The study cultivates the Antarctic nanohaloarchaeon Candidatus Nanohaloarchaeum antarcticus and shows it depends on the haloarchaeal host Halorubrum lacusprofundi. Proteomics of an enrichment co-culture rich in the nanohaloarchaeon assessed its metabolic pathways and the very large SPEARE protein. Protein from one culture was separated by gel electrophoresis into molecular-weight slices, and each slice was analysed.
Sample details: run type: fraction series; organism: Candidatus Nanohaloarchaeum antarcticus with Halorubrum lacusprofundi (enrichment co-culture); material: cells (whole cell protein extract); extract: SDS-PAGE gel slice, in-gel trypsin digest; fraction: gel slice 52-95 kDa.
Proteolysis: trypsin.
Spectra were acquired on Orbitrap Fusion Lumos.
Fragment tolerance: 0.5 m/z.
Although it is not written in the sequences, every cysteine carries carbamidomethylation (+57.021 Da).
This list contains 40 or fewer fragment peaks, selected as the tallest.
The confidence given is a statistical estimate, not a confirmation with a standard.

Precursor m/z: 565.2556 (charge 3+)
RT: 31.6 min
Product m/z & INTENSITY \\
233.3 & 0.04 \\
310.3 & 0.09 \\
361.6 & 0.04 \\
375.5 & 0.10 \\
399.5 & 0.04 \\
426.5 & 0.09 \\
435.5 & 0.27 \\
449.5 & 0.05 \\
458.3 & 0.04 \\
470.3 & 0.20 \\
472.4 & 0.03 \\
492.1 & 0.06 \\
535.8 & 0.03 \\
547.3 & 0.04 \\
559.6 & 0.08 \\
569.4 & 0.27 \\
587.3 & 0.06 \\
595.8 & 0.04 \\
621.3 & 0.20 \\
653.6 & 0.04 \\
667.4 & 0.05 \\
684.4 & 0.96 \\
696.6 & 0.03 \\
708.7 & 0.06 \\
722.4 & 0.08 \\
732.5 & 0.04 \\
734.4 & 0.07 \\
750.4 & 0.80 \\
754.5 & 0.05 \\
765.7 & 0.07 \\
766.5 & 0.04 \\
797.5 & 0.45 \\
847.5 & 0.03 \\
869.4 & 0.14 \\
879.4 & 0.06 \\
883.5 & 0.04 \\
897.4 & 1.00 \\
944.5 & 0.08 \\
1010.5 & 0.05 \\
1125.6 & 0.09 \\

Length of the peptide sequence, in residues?
Residues: 13.

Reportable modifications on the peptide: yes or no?
No, none to report.

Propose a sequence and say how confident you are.
YDRADEFLDVCYK
Match confidence: 99%

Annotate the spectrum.
b7 = 897.4 | y5 = 684.4 | b6 = 750.4 | y6 = 797.5 | y4 = 569.4 | b3 = 435.5 | b5 = 621.3 | y3 = 470.3 | a7 = 869.4 | b6^2 = 375.5 | b9 = 1125.6 | y2 = 310.3 | a6 = 722.4 | y7 = 944.5 | b7-H2O = 879.4 | b7^2 = 449.5 | y5-NH3 = 667.4 | b8 = 1010.5 | y6^2 = 399.5 | b6-H2O = 732.5

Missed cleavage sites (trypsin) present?
1; cleavage was missed after R3.